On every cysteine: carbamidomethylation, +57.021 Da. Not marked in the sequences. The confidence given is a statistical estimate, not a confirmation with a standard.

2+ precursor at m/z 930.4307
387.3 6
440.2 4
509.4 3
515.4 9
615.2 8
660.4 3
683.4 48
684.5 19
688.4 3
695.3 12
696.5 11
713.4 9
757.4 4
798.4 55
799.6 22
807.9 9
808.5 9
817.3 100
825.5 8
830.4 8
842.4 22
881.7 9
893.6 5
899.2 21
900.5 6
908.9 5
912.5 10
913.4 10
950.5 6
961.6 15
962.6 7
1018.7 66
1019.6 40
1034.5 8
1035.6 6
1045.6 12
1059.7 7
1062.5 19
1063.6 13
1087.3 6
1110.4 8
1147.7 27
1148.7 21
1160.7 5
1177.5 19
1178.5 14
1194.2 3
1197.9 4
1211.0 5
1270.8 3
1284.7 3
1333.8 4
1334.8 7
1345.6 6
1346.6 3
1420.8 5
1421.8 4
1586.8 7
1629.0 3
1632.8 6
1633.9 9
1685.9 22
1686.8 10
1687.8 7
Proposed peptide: (+26.02)-SNPDSWEGYDPAQLVR [good]
Bonds covered: 12 of 15 | Neutral mass: 1858.847 Da
Marked peaks: 387.3 y3 | 440.2 b4 | 509.4 b5-H2O | 515.4 y4 | 683.4 y6 | 684.5 y6 iso1 | 695.3 b6-H2O | 713.4 b6 | 798.4 y7 | 799.6 y7 iso1 | 817.3 y14++ | 825.5 b7-NH3 | 842.4 b7 | 961.6 y8 | 962.6 y8 iso1 | 1018.7 y9 | 1019.6 y9 iso1 | 1034.5 a9 | 1062.5 b9 | 1063.6 b9 iso1 | 1147.7 y10 | 1148.7 y10 iso1 | 1177.5 b10 | 1178.5 b10 iso1 | 1333.8 y11 | 1345.6 b12 | 1346.6 b12 iso1 | 1420.8 y12 | 1421.8 y12 iso1 | 1586.8 b14 | 1632.8 y14 | 1685.9 b15 | 1686.8 b15 iso1

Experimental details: The sample under study is from Arabidopsis thaliana. Peptides were generated by digestion with trypsin. Mass spectrometer used: LTQ Orbitrap Velos. The fragment scans are low resolution (about ±0.5 m/z).